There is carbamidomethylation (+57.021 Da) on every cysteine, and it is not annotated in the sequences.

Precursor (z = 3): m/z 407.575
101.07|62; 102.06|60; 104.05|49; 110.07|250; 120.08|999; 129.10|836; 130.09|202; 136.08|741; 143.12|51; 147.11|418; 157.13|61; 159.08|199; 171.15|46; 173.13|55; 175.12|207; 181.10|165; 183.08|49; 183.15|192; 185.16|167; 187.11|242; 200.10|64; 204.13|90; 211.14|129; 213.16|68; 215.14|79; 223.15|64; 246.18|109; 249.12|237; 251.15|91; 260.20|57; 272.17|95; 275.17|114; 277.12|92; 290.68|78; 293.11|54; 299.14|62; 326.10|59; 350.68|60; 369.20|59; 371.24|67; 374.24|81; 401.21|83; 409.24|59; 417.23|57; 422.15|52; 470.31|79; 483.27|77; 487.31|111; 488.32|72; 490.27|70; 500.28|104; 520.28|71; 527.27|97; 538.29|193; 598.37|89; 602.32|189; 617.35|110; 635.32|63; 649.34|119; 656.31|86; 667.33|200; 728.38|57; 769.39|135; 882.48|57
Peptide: LKPLLESAGHR
ID confidence: 0.90
Modifications: none; Molecular formula: C54H93N17O15; Calculated mass: 1219.7037 Da; Explained intensity: 11%; Neutral mass: 1219.703 Da
Assignments: imm E = 102.06 | imm H = 110.07 | y1+ = 175.12 | y3+ = 369.20 | y9++ = 490.27 | y5+ = 527.27 | y6+ = 656.31 | y7+ = 769.39 | y8+ = 882.48

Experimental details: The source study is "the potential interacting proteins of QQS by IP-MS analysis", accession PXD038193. The biological source of the sample is Arabidopsis thaliana. Experimental condition: material: anthers; time: flower stage 12-15; genotype: wild type; extract: anti-FLAG immunoprecipitation. Proteolysis: trypsin. Note that the data were acquired on LTQ with HCD fragmentation.